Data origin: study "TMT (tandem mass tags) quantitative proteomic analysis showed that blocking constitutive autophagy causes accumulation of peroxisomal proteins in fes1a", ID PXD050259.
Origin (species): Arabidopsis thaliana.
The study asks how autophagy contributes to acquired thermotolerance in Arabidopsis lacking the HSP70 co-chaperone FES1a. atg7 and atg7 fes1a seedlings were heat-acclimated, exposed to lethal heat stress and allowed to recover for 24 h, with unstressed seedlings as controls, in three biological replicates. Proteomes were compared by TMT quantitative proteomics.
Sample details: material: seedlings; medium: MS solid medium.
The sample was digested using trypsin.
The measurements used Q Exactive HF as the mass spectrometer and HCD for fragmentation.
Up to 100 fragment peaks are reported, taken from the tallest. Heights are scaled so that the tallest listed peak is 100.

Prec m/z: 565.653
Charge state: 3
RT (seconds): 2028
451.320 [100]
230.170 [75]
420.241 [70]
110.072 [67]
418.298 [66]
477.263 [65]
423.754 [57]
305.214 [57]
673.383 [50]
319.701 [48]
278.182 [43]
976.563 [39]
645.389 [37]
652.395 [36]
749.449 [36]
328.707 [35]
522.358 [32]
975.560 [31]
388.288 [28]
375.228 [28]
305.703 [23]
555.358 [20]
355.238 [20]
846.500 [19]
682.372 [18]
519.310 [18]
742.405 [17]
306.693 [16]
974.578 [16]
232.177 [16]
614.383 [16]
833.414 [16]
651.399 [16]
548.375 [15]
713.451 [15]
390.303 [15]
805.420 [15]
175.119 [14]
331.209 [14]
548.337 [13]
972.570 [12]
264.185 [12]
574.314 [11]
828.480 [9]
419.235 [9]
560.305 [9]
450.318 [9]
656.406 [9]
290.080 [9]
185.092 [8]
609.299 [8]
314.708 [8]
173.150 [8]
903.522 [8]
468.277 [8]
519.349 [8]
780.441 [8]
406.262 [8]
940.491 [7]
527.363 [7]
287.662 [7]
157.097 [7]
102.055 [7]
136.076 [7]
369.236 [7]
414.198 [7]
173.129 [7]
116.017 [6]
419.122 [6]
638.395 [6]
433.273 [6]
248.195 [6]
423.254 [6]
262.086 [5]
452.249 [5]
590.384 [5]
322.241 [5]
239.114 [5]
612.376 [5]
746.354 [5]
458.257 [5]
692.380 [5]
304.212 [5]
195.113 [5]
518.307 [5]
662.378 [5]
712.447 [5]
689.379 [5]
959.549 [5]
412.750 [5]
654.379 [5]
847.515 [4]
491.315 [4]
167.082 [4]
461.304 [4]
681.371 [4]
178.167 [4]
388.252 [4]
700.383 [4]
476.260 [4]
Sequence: (tmtpro)-LHTVC(cam)EEAK(tmtpro) (0.99)
PTMs: a TMTpro tag on the N-terminus, carbamidomethylation on C5 and a TMTpro tag on K9; Molecular formula: C61[13C]14H125N15[15N]4O22S; Theoretical neutral mass: 1693.9318 Da; Matched intensity: 32%; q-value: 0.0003; Observed mass: 1693.937 Da
Peak assignments: 102.055 Imm-E, 110.072 Imm-H, 278.182 b2++, 305.214 cleaved tag, 319.701 b3-H2O++, 328.707 b3++, 369.236 b4-H2O++, 390.303 a1, 418.298 b1, 419.122 internal C(cam)EE, 451.320 y1, 458.257 b5++, 522.358 y2, 527.363 a2, 555.358 b2, 638.395 b3-H2O, 651.399 y3, 656.406 b3, 780.441 y4